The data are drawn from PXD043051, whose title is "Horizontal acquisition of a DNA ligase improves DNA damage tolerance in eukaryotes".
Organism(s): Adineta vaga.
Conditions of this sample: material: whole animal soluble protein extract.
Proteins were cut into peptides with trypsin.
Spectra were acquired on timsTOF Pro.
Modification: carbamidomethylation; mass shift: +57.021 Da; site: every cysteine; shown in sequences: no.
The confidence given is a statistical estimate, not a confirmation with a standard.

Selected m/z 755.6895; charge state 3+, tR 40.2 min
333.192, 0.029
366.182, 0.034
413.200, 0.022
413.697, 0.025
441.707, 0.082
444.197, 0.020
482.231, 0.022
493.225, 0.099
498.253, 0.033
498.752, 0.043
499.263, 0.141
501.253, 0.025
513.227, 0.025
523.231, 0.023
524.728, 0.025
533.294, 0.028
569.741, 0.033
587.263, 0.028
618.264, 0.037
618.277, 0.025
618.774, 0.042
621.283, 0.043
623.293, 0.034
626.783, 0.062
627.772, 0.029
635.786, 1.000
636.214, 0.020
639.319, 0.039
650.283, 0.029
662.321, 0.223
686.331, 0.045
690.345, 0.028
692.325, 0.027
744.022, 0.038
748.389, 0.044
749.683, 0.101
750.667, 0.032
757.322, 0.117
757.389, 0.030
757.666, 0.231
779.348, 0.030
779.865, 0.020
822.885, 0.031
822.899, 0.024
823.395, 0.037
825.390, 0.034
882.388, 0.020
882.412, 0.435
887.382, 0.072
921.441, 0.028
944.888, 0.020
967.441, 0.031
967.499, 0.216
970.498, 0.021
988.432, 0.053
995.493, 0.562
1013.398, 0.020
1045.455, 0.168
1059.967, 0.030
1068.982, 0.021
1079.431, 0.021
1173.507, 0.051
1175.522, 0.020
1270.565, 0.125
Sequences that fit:
- RINDYYGLPQGTEHQCWK - weak
- RLNDYYGLPQGTEHQCWK - weak
Observed mass: 2264.047 Da
Peak assignments, taking the likeliest candidate:
333.192	y2+
493.225	y3+
621.283	y4+
887.382	y6+
444.197	y6++
988.432	y7+
1045.455	y8+
523.231	y8++
1173.507	y9+
587.263	y9++
1270.565	y10+
635.786	y10++
692.325	y11++
499.263	b4+
662.321	b5+
825.390	b6+
413.200	b6++
882.412	b7+
441.707	b7++
995.493	b8+
498.253	b8++
639.319	b11++
822.885	b14++
1059.967	b17++
626.783	y10-H2O++
482.231	b4-NH3+
967.499	a8+
749.683	prec-H2O+++
513.227	int. PQGTE